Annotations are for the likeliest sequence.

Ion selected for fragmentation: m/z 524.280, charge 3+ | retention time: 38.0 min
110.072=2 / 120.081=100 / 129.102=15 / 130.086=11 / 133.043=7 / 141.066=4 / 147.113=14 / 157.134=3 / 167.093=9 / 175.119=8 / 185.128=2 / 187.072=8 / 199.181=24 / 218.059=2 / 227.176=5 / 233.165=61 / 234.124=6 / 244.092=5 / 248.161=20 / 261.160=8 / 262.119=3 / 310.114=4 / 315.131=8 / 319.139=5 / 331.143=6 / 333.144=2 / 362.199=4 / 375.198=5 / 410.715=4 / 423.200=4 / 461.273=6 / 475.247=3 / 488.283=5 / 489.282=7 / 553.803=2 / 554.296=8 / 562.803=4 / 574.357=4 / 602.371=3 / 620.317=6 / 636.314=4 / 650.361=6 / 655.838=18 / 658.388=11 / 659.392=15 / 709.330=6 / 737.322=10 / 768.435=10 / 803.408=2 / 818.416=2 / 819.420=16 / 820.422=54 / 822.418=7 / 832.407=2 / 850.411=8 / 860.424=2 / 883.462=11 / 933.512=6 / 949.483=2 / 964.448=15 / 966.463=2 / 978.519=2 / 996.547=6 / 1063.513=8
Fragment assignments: 110.072 [immonium H], 120.081 [immonium F], 129.102 [y1-H2O], 130.086 [y1-NH3], 147.113 [y1], 157.134 [internal IA-CO], 185.128 [internal IA], 187.072 [internal AD], 233.165 [a2], 244.092 [internal DQ], 248.161 [y2], 261.160 [b2], 310.114 [internal DH[+57.0215]], 315.131 [internal ADQ], 423.200 [internal LDH[+57.0215]], 461.273 [y4], 553.803 [y9-H2O(2+)], 554.296 [y9-NH3(2+)], 562.803 [y9(2+)], 574.357 [y5], 620.317 [y10(2+)], 655.838 [y11(2+)], 768.435 [y6], 883.462 [y7], 996.547 [y8]
Hits: {"FIADQLDH[+57.0215]LNVTK": "75%", "other": "25%"}

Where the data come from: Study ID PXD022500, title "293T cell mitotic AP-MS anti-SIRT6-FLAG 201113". The biological source of the sample is Homo sapiens. The sample: strain: HEK293T; material: cells; treatment: paclitaxel (mitotic arrest); time: mitosis; medium: DMEM with 10% fetal bovine serum; extract: anti-FLAG immunoprecipitation, in-gel digest. Cleaved with trypsin. Recorded with HCD fragmentation (instrument: Q Exactive HF).